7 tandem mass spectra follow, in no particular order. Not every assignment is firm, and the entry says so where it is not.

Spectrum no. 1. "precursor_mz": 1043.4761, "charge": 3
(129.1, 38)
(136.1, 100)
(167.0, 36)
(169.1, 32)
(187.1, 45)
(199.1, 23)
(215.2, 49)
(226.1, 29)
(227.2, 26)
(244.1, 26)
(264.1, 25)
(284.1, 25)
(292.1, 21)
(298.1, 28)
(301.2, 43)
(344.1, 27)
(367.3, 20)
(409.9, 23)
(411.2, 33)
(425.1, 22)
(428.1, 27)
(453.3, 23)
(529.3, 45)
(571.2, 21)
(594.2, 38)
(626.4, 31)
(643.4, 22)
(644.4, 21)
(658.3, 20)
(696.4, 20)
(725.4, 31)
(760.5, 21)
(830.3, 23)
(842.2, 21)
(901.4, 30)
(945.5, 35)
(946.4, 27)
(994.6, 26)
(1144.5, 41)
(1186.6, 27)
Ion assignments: no assignments
ID: unidentified

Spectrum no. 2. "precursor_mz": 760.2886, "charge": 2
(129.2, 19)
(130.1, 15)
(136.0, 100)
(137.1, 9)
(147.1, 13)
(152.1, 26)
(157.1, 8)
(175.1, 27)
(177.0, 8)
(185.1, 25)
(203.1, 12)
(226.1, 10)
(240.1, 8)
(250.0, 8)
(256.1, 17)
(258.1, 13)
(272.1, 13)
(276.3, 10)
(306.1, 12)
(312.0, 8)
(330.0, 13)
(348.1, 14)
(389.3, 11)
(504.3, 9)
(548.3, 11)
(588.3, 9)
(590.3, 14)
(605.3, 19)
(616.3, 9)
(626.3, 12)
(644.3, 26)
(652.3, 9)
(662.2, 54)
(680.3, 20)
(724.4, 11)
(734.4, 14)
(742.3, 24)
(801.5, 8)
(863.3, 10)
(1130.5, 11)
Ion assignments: y1 at 147.1; y2 at 276.3; y3 at 389.3; y4 at 504.3; y5 at 605.3; y6 at 734.4; y7 at 863.3; b2 at 203.1; y1-H2O at 129.2; y2-H2O at 258.1; y5-NH3 at 588.3; b2-H2O at 185.1; b3-H2O at 256.1; a2 at 175.1
ID: DSASS(ph)EEETDLEK, 45% / DSAS(ph)SEEETDLEK, 45% / DS(ph)ASSEEETDLEK, 5%
The doubt is over which residue is modified.

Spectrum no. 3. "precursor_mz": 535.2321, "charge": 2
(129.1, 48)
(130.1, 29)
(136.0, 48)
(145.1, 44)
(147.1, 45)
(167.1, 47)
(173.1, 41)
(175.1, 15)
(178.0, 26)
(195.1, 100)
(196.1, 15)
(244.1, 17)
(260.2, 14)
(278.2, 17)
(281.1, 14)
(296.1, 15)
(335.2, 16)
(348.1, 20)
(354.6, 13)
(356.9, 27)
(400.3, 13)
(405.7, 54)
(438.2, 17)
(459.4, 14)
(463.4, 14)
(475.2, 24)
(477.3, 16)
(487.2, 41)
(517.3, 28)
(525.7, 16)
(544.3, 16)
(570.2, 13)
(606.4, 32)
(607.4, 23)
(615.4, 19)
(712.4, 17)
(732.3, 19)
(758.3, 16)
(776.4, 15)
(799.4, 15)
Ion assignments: y1 at 147.1; y5 at 475.2; y8++ at 405.7; b2 at 173.1; b3 at 260.2; y1-H2O at 129.1; y6-H3PO4 at 544.3; y7-H3PO4 at 615.4; y8-H3PO4 at 712.4; y9-H3PO4 at 799.4; a2 at 145.1; y9-H3PO4++ or a5 at 400.3
ID: TASPAS(ph)PSGSK, 95%

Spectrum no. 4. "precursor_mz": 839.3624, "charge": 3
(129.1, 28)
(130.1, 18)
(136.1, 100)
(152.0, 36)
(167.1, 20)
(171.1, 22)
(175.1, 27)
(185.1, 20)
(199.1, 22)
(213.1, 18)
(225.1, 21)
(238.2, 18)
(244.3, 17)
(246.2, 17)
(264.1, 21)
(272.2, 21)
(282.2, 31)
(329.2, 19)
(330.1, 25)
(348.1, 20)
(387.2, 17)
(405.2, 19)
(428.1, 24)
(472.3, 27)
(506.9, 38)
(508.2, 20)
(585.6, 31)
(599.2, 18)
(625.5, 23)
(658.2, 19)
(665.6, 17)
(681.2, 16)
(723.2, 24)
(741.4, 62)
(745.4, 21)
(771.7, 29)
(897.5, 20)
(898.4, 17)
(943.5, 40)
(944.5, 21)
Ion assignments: no assignments
ID: no confident match

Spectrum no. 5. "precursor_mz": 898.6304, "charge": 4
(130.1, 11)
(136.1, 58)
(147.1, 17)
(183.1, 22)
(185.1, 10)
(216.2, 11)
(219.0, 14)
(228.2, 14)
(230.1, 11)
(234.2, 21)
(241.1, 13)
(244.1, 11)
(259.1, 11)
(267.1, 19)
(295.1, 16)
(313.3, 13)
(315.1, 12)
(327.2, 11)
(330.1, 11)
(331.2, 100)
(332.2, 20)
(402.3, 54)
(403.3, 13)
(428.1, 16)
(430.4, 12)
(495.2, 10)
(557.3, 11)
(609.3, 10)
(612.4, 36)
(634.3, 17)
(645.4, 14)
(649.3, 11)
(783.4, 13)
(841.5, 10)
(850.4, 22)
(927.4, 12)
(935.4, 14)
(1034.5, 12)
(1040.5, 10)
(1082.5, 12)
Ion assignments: no assignments
ID: none found

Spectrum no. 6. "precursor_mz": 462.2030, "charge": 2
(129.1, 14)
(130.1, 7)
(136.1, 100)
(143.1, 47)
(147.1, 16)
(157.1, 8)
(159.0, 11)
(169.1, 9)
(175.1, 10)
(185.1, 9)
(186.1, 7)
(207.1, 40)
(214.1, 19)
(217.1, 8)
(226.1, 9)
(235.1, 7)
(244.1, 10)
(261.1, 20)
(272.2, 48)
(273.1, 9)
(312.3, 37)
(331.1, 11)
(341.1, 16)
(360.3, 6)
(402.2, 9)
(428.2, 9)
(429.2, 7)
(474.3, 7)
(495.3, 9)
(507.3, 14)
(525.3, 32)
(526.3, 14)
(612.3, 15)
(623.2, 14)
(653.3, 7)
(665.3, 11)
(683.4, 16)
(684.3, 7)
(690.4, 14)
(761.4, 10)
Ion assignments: y1 at 175.1; y2 at 272.2; y5 at 623.2; y5++ at 312.3; b2 at 143.1; b3 at 214.1; y1-H2O at 157.1; y3-H3PO4 at 341.1; y4-H3PO4 at 428.2; y5-H3PO4 at 525.3; y6-H3PO4 at 612.3; y7-H3PO4 at 683.4; y7-H3PO4 isotope at 684.3
ID: AAASPSS(ph)PR, 85% / AAASPS(ph)SPR, 10%
The doubt is over which residue is modified.

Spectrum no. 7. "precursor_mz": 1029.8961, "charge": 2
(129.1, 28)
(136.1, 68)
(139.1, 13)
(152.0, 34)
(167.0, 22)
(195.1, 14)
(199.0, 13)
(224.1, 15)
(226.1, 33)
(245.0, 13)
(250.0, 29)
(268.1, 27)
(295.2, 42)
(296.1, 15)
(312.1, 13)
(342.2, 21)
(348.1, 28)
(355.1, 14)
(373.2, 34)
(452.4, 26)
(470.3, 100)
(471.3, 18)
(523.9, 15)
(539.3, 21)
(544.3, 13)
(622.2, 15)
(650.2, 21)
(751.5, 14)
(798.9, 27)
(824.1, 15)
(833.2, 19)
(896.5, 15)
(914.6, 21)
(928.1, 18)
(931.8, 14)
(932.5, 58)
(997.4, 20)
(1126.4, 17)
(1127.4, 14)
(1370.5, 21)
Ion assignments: y3 at 373.2; y4 at 470.3; y13++ at 798.9; b2 at 199.0; y1-H2O at 129.1; y3-H2O at 355.1; y4-H2O at 452.4; y5-H3PO4 at 539.3; y9-H3PO4 at 997.4; y12-H3PO4 at 1370.5; b3-H3PO4 at 268.1; b3-H2O at 348.1; b6-H3PO4 at 622.2; b7-H3PO4 at 751.5; y4 isotope at 471.3
ID: TPS(ph)PKEEDEEAES(ph)PPEK, 90% / T(ph)PSPKEEDEEAES(ph)PPEK, 5%
The doubt is over which residue is modified.

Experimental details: The sample was prepared from Mus musculus. The mass spectrometer was Orbitrap Fusion Lumos. Fragment tolerance: 0.5 m/z.